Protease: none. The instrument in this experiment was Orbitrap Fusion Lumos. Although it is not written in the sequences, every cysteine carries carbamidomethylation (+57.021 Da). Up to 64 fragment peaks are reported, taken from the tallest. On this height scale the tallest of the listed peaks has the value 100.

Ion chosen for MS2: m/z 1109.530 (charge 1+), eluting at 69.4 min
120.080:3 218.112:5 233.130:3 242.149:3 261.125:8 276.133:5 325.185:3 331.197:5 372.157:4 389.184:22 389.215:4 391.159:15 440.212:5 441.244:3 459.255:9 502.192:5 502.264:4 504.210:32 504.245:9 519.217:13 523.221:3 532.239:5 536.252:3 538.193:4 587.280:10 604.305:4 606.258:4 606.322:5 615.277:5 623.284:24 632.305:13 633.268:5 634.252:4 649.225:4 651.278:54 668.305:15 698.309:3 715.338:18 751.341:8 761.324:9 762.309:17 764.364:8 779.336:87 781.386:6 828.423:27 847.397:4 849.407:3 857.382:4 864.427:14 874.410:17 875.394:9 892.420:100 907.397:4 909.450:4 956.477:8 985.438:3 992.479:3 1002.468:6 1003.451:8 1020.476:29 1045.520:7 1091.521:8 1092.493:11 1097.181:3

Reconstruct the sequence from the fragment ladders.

The neutral mass calculated from the precursor m/z 1109.530 and charge 1+ is 1108.523 Da.

The y ions, taken from the C-terminus, build up from water plus a proton (19.018):
y2 218.112: +199.094 = possibly A + Q
y3 331.197: +113.085 = L/I
y4 459.255: +128.058 = Q
y5 606.322: +147.067 = F
y7 849.407: +243.085 = possibly D + Q, or E + N, or G + W
Whole peptide (MH+) minus the last y ion: 260.12 = possibly L/I + M(+15.99), or P + Y

b series read N-terminus first; origin at a proton (1.007):
b2 261.125: +260.118 = possibly L/I + M(+15.99), or P + Y
b3 389.184: +128.059 = Q
b4 504.210: +115.026 = D
b5 651.278: +147.068 = F
b6 779.336: +128.058 = Q
b7 892.420: +113.084 = L/I
b8 1020.476: +128.056 = Q
End of the b ladder to MH+ - H2O: 71.04 = A

Sequence with mass gaps: [260.118 Da]QDFQLQA. Each L may be isoleucine.

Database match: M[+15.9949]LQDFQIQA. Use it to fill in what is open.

260.118: M[+15.9949]L, 260.119 by calculation
The whole peptide comes to 1108.522 Da, against 1108.523 measured.

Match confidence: confident, 99%
Explained peaks: Imm-F at 120.08 | y2 at 218.11 | a2 at 233.13 | internal LQ at 242.15 | b2 at 261.13 | internal FQ at 276.13 | b3-CH4SO at 325.19 | y3 at 331.20 | b3 at 389.18 | internal FQI at 389.22 | internal QDF at 391.16 | b4-CH4SO at 440.21 | y4-H2O at 441.24 | y4 at 459.26 | b4 at 504.21 | internal LQDF at 504.25 | internal QDFQ at 519.22 | b5-CH4SO at 587.28 | y5 at 606.32 | a5 at 623.28 | b5-H2O at 633.27 | b5-NH3 at 634.25 | b5 at 651.28 | b6-CH4SO at 715.34 | a6 at 751.34 | b6-H2O at 761.32 | b6-NH3 at 762.31 | b6 at 779.34 | b7-CH4SO at 828.42 | y7 at 849.41 | a7 at 864.43 | b7-H2O at 874.41 | b7-NH3 at 875.39 | b7 at 892.42 | b8-CH4SO at 956.48 | a8 at 992.48 | b8-H2O at 1002.47 | b8-NH3 at 1003.45 | b8 at 1020.48 | p-CH4SO at 1045.52 | p-H2O at 1091.52 | p-NH3 at 1092.49